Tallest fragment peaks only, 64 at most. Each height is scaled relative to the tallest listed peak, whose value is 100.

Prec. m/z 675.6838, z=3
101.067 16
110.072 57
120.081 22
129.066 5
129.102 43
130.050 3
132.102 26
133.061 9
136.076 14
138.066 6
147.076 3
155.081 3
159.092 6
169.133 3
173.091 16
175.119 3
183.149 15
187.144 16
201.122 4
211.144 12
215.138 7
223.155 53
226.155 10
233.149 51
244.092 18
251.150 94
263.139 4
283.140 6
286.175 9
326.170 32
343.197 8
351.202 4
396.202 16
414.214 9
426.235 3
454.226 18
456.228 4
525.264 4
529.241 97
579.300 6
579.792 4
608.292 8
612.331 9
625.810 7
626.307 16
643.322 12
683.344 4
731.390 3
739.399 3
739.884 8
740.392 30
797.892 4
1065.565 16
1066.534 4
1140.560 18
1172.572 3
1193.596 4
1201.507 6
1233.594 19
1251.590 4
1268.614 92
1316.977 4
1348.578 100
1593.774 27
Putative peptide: HLYDPKLGTDQPLDQATI
Confidence in the match: 99%
Mods: none
Error: +4.0 ppm
Share of listed intensity explained: 67%
Backbone bonds with an ion: 10 of 17
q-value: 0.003
Observed mass: 2024.030 Da
Residues whose order the peaks leave open: H1-L2, P5-D10, Q15-A16
Interpreted peaks: 132.102 (y1+) | 233.149 (y2+) | 251.150 (b2+) | 414.214 (b3+) | 529.241 (b4+) | 1140.560 (b10+) | 1268.614 (b11+) | 683.344 (b12++) | 739.884 (b13++) | 1593.774 (b14+) | 215.138 (y2-H2O+) | 286.175 (y3-H2O+) | 643.322 (y6-NH3+) | 739.399 (y7-H2O+) | 797.892 (y15-NH3++) | 396.202 (b3-H2O+) | 1251.590 (b11-NH3+) | 625.810 (b11-H2O++) | 626.307 (b11-NH3++) | 223.155 (a2+) | 155.081 (AT-H2O internal) | 173.091 (AT internal) | 183.149 (PL-CO internal) | 211.144 (PL internal) | 226.155 (PK internal) | 244.092 (DQ internal) | 326.170 (PLD internal) | 454.226 (DQPL internal) | 525.264 (PLDQA internal) | 612.331 (PKLGTD internal) | 110.072 (imm. H) | 136.076 (imm. Y)

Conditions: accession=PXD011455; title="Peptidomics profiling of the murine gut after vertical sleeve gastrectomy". Biological source: Mus musculus. Conditions of this sample: extract: 80% acetonitrile supernatant, HLB solid phase extraction, reduced and alkylated peptides. Proteolytic digestion was not part of the sample preparation. Analysis was carried out on Q Exactive.